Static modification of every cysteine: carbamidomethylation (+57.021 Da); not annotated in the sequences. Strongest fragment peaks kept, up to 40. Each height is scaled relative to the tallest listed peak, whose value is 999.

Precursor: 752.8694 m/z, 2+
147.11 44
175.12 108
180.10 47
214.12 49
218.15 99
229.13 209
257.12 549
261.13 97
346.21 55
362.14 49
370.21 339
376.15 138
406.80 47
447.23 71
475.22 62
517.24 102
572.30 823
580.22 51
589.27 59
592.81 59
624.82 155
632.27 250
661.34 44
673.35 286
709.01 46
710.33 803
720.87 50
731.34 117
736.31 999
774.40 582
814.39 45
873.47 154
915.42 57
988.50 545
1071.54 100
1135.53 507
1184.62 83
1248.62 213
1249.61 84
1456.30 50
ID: (+43.01)-GGVIM(+15.99)DVTTPEQAK
How sure: favoured
Runners-up: none in contention
Peak labels:
| m/z | ion |
|---|---|
| 147.11 | y1 |
| 218.15 | y2 |
| 229.13 | a3 |
| 257.12 | b3 |
| 261.13 | int(IM(+15.99)) |
| 346.21 | y3 |
| 362.14 | int(M(+15.99)DV) |
| 370.21 | b4 |
| 376.15 | int(IM(+15.99)D) |
| 475.22 | int(VIM(+15.99)D) |
| 517.24 | b5 |
| 572.30 | y5 |
| 592.81 | y11-CH4SO^2 |
| 624.82 | y11^2 |
| 632.27 | b6 |
| 673.35 | y6 |
| 720.87 | prec-CH4SO^2 |
| 731.34 | b7 |
| 774.40 | y7 |
| 873.47 | y8 |
| 915.42 | b9-H2O |
| 988.50 | y9 |
| 1071.54 | y10-CH4SO |
| 1135.53 | y10 |
| 1184.62 | y11-CH4SO |
| 1248.62 | y11 |

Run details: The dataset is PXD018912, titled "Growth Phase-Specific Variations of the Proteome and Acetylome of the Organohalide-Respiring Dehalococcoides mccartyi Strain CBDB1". The sample is from Dehalococcoides mccartyi CBDB1. Sample details: strain: CBDB1; material: cells; medium: carbonate-buffered synthetic medium with acetate, hydrogen and 1,2,3-trichlorobenzene. Digest: trypsin.